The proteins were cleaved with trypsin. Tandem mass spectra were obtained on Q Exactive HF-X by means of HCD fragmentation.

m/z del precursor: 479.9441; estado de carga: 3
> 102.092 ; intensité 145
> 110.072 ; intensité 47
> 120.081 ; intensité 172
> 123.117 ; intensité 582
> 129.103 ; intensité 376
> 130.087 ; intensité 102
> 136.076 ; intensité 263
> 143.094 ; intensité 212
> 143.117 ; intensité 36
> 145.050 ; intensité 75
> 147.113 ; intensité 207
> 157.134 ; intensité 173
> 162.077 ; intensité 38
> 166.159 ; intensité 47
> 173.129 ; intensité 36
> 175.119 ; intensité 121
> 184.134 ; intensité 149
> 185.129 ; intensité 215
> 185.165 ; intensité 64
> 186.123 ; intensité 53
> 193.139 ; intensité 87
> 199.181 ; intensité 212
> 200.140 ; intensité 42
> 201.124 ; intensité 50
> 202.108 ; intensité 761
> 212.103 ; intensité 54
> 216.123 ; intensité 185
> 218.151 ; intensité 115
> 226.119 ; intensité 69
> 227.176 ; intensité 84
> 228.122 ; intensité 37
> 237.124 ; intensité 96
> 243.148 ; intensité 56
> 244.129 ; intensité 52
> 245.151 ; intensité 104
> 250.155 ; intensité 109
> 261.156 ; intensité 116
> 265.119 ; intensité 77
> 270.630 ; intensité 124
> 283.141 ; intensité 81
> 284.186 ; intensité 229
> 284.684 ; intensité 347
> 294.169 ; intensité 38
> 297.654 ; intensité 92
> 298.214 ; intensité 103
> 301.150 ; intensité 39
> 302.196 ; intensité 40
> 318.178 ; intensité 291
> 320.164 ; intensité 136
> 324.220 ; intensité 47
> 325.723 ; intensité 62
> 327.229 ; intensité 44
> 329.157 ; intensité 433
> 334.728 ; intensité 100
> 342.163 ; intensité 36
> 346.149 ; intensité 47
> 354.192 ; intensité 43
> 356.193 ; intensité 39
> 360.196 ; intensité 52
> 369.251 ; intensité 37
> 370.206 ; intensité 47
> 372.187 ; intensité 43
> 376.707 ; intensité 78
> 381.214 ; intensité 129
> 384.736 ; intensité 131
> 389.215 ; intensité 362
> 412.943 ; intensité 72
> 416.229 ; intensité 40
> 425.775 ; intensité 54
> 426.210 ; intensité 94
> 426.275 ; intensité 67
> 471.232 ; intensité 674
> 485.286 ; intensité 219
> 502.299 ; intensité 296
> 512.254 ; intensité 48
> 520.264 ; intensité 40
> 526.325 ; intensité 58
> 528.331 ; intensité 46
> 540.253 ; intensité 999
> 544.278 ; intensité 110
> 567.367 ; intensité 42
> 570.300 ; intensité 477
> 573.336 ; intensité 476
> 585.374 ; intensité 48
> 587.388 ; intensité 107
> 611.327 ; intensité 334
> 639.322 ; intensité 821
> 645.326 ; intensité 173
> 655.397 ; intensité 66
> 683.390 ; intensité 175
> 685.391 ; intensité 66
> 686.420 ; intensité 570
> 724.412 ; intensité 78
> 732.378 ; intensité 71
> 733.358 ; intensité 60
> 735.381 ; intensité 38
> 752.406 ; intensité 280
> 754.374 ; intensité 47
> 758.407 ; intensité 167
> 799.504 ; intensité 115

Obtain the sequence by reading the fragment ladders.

The precursor sits at m/z 479.9441 with charge 3+, so the neutral mass is 1436.810 Da.

The y series is read from the C-terminus and starts from water plus a proton (19.018):
y1 147.113: +128.095 = K
y2 261.156: +114.043 = N
y3 318.178: +57.022 = G
y4 389.215: +71.037 = A
y5 502.299: +113.084 = L/I
y6 573.336: +71.037 = A
y7 686.420: +113.084 = L/I
y8 799.504: +113.084 = L/I
Step from the final y ion to the whole peptide (MH+): 638.31 = residues not identified by this step

From a start of one proton (1.007), the b ions read from the N-terminal end:
b 329.157: +328.150 = residues not identified by this step
b 426.210: +97.053 = P
b 540.253: +114.043 = N
b 639.322: +99.069 = V
b 752.406: +113.084 = L/I

So far the sequence reads (328.150 Da)PNVLLALAGNK, with masses in place of the unread parts. L is written for L/I.

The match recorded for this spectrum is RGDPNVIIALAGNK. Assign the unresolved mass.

- RGD: calculated 328.150, observed 328.150
Peptide mass: 1436.810 Da (calculated).

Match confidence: 0.99
Ions assigned: 129.103 (y1-H2O) | 130.087 (y1-NH3) | 147.113 (y1) | 244.129 (y2-NH3) | 261.156 (y2) | 270.630 (b5++) | 298.214 (internal IIA) | 301.150 (y3-NH3) | 318.178 (y3) | 320.164 (b6++) | 329.157 (b3) | 356.193 (internal LAGN) | 369.251 (internal IALA) | 372.187 (y4-NH3) | 376.707 (b7++) | 389.215 (y4) | 426.210 (b4) | 502.299 (y5) | 540.253 (b5) | 573.336 (y6) | 611.327 (a6) | 639.322 (b6) | 686.420 (y7) | 724.412 (a7) | 735.381 (b7-NH3) | 752.406 (b7) | 799.504 (y8)
Apparently also in the isolation window: RAGADVILTYYAK/3 at m/z 480.93, with 218.151 (y2) | 381.214 (y3) | 471.232 (b5) | 544.278 (y4) | 570.300 (b6) | 645.326 (y5) | 683.390 (b7) | 758.407 (y6)